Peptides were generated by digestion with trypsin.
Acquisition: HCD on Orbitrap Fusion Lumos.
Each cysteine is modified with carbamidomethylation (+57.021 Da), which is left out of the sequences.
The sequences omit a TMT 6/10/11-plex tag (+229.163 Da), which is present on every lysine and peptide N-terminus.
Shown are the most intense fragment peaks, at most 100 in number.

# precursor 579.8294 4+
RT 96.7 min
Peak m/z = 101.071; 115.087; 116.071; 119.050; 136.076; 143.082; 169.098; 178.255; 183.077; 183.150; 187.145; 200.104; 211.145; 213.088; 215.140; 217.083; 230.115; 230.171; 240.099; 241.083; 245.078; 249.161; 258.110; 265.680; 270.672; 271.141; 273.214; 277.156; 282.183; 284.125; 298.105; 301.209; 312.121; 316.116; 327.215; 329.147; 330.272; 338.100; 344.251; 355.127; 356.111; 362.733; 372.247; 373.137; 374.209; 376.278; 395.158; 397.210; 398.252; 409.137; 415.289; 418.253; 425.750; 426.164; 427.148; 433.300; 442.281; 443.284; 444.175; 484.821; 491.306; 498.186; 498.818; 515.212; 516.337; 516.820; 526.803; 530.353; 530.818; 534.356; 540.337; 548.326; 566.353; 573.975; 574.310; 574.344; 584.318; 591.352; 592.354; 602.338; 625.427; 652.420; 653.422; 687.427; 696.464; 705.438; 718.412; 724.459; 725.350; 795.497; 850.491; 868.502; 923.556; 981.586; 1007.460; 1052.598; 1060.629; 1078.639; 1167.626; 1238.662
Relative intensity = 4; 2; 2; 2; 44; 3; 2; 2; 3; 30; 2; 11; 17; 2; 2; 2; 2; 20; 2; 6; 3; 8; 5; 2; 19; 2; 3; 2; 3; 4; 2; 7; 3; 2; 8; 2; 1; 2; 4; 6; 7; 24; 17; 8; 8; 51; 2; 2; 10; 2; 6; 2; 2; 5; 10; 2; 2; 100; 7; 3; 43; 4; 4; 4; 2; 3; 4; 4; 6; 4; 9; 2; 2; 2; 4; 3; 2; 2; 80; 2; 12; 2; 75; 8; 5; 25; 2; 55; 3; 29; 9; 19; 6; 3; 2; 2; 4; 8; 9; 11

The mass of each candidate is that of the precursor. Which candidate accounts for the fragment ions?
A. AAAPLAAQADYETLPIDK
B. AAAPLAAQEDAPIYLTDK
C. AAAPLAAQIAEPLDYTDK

B

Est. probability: 0.99
Assignments:
  376.278 y1
  491.306 y2
  592.354 y3
  705.438 y4
  868.502 y5
  981.586 y6
  1078.639 y7
  301.209 b1
  372.247 b2
  443.284 b3
  540.337 b4
  653.422 b5
  724.459 b6
  795.497 b7
  923.556 b8
  1052.598 b9
  1167.626 b10
  1238.662 b11
  574.344 y3-H2O
  687.427 y4-H2O
  850.491 y5-H2O
  425.750 y5-H2O^2
  1060.629 y7-H2O
  530.818 y7-H2O^2
  273.214 a1
  344.251 a2
  415.289 a3
  625.427 a5
  696.464 a6
  115.087 AA-CO internal
  143.082 AA internal
  169.098 AP internal
  183.150 PL-CO internal
  187.145 LT-CO internal
  200.104 AQ internal
  211.145 PL internal
  215.140 LT internal
  217.083 TD internal
  230.115 QE-CO internal
  240.099 QE-H2O internal
  245.078 ED internal
  249.161 IY-CO internal
  258.110 QE internal
  271.141 AAQ internal
  277.156 IY internal
  282.183 APL internal
  284.125 DAP internal
  298.105 EDA-H2O internal
  316.116 EDA internal
  329.147 AQE internal
  355.127 QED-H2O internal
  373.137 QED internal
  374.209 PIY internal
  397.210 DAPI internal
  444.175 AQED internal
  101.071 imm. Q
  136.076 imm. Y
  230.171 whole tag